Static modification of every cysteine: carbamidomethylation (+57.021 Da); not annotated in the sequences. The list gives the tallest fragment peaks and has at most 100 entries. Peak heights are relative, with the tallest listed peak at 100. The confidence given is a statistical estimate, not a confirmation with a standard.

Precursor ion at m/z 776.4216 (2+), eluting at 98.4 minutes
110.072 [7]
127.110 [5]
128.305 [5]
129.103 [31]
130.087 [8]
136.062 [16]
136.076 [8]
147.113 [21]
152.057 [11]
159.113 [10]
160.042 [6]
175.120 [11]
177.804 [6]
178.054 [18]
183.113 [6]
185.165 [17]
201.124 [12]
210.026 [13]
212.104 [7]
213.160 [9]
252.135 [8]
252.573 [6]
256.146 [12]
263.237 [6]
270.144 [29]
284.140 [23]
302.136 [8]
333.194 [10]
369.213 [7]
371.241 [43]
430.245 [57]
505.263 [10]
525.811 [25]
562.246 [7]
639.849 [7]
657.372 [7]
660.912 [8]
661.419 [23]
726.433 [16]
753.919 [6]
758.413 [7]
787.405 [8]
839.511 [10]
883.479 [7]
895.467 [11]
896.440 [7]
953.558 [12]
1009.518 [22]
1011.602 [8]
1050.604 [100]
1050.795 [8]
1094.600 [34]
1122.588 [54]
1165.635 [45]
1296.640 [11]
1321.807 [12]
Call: LVADRNPENLPWK
Assignment confidence: 90%
Mods: none
Elemental formula: C70H110N20O20
Calculated mass: 1550.8205 Da
Intensity explained: 33%
Cleavages seen: 7 of 12
Taxon: Staphylococcus aureus
Measured neutral mass: 1550.829 Da
What each peak is:
129.10 → y1-H2O
130.09 → y1-NH3
147.11 → y1
185.17 → a2
213.16 → b2
333.19 → y2
430.25 → y3
505.26 → b9²⁺
657.37 → y5
883.48 → y7
895.47 → b8
1009.52 → b9
1094.60 → a10
1122.59 → b10
Probable second peptide in the scan: LSSVDPNLQNIPVR, 2+, precursor 776.43. Ions: y1 175.12, b2 201.12, y3 371.24, y6 726.43, y7 839.51, y8 953.56, y9 1050.60, y10 1165.64

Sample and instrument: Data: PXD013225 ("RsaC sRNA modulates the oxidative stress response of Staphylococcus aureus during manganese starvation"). Organism of origin: Staphylococcus aureus. Sample conditions: material: cytoplasmic proteins; method: label-free nanoLC-MS/MS. The digesting enzyme was trypsin.